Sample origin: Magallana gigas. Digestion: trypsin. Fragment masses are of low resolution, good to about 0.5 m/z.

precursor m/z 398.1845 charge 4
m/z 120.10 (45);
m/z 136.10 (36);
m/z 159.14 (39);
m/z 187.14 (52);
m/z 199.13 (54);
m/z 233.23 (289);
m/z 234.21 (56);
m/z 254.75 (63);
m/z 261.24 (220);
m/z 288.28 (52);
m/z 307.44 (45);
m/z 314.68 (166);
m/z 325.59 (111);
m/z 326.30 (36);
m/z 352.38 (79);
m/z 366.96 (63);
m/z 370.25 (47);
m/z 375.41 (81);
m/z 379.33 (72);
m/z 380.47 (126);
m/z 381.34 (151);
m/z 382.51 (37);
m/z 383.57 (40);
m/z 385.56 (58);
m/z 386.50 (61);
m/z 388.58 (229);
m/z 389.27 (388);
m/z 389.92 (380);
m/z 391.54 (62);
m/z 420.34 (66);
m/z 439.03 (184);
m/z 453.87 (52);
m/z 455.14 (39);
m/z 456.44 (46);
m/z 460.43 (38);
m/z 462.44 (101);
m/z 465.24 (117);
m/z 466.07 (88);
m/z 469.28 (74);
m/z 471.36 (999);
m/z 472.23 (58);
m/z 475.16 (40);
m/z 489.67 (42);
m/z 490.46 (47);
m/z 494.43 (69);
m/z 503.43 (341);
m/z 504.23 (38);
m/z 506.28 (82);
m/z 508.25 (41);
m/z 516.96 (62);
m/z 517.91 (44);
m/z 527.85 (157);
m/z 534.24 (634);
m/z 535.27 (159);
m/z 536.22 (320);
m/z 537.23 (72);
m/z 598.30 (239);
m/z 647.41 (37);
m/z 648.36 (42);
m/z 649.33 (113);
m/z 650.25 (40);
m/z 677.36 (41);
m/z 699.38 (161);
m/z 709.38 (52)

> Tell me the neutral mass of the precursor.
Evaluating 4 × (m/z − 1.00728) gives 1588.709 Da.

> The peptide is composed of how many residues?
It has 13 residues.

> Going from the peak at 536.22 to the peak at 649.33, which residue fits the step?
A difference of 113.11 is observed; it matches leucine or isoleucine (L/I), residue mass 113.08.

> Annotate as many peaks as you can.
immonium F	120.10
immonium Y	136.10
y8+++	314.68
y6++	325.59
y7++	389.92
y11+++ or y4-NH3+	439.03
y8++	471.36
y9++	527.85
b4+	536.22
b4+ iso1	537.23
b5+	649.33

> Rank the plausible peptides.
DC[Carbamidomethyl]FIIYQGHHGDK
Assignment confidence: strong, 95%

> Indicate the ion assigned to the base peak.
The peak at m/z 471.36 is y8++: the last 8 residues (YQGHHGDK), charge 2+.